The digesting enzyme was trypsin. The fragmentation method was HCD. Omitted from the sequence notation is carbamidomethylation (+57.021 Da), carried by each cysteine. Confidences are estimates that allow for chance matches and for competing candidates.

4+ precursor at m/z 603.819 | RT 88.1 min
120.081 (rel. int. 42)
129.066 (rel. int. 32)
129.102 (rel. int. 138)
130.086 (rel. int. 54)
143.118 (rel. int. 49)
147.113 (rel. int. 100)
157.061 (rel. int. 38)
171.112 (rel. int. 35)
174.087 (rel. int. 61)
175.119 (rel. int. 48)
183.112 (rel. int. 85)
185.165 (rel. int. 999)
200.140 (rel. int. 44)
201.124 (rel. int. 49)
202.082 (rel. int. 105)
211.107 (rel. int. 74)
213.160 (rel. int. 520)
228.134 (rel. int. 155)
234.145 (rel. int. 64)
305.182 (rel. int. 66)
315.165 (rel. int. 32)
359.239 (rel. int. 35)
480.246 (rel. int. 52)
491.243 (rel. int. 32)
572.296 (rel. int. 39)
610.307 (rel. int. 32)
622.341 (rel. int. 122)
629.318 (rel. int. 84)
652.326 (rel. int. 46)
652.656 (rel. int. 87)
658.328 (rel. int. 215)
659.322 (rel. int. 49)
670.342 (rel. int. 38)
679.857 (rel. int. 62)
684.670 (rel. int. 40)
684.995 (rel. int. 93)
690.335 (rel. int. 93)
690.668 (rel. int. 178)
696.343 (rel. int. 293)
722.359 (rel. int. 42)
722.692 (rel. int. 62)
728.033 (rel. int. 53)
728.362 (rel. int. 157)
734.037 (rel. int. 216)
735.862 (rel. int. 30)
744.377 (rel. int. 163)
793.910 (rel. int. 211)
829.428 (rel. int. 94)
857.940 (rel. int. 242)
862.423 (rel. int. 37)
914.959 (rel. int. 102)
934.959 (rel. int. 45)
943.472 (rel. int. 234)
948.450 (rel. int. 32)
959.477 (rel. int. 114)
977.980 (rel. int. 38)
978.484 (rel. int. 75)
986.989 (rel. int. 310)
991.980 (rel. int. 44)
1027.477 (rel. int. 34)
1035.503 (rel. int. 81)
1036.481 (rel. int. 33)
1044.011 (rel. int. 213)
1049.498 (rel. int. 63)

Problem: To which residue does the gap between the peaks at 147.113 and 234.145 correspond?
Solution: The two peaks differ by 87.032; this matches serine (S), residue mass 87.032.

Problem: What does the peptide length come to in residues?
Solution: Number of residues: 24.

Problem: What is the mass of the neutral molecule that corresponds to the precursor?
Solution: Take the m/z, subtract 1.00728, multiply what remains by 4, and you get 2411.247 Da.

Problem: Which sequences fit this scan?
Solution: LVINSGNGAVEDRKPSGLNGEASK
Confidence in the match: high, 99%
Also possible: none found

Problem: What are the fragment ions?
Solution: 147.113 [y1]; 234.145 [y2]; 305.182 [y3]; 491.243 [y5]; 862.423 [y9]; 959.477 [y10]; 480.246 [y10 2+]; 622.341 [y12 2+]; 679.857 [y13 2+]; 744.377 [y14 2+]; 793.910 [y15 2+]; 829.428 [y16 2+]; 857.940 [y17 2+]; 572.296 [y17 3+]; 914.959 [y18 2+]; 610.307 [y18 3+]; 943.472 [y19 2+]; 629.318 [y19 3+]; 986.989 [y20 2+]; 658.328 [y20 3+]; 1044.011 [y21 2+]; 696.343 [y21 3+]; 734.037 [y22 3+]; 213.160 [b2]; 129.102 [y1-H2O]; 130.086 [y1-NH3]; 735.862 [y14-NH3 2+]; 934.959 [y19-NH3 2+]; 977.980 [y20-H2O 2+]; 978.484 [y20-NH3 2+]; 1035.503 [y21-NH3 2+]; 185.165 [a2]; 129.066 [internal GA]; 143.118 [internal AV-CO]; 171.112 [internal AV]; 174.087 [internal NS-CO]; 200.140 [internal IN-CO]; 202.082 [internal NS]; 228.134 [internal IN]; 315.165 [internal INS]

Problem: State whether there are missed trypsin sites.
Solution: Uncut after R13; total 1.

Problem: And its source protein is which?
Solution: CD44 antigen (CD44, P16070), residues 682 to 705.

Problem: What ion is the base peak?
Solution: The signal at m/z 185.165 corresponds to a2, namely the first 2 residues (LV), charge 1+, minus CO.